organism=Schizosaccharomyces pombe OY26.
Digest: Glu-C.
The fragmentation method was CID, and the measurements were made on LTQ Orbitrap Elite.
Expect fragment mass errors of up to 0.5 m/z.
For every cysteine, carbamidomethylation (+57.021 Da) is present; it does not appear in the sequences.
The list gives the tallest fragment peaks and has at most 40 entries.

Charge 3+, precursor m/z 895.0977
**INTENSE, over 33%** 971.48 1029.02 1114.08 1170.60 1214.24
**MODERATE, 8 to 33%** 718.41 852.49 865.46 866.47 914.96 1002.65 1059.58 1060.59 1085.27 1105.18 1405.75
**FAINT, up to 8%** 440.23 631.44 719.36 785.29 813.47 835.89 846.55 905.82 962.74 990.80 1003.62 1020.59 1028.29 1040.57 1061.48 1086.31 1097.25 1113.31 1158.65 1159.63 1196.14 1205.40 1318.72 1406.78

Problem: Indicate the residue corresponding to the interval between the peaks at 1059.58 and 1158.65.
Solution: The difference is 99.07, which corresponds to valine (V), residue mass 99.07.

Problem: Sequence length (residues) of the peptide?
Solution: Peptide length = 24 residues.

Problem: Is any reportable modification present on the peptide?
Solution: Yes, the peptide carries acetylation on the N-terminus.

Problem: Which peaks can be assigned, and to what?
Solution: y9 1059.58 | y7 865.46 | y6 718.41 | y19²⁺ 1085.27 | y9 iso1 1060.59 | y23³⁺ 852.49 | y8 1002.65 | y12 1405.75 | y7 iso1 866.47 | y6 iso1 719.36 | y12 iso1 1406.78 | y11 1318.72 | b4-H2O 440.23 | y8 iso1 1003.62 | y10 1158.65

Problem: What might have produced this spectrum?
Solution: (ac)-SKSIGIDLGTTYSCVGHFSNNRVE (secure)

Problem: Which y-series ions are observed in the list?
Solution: y6, y7, y8, y9, y10, y11, y12, y19 and y23.

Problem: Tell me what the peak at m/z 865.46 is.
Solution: The m/z 865.46 peak is y7, meaning the last 7 residues (FSNNRVE), charge 1+.

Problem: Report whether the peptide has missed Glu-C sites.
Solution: No site was missed.

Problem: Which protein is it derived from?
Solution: Probable heat shock protein ssa1 (ssa1, Q10265), residues 2 to 25; number of other genes with the same peptide: 1.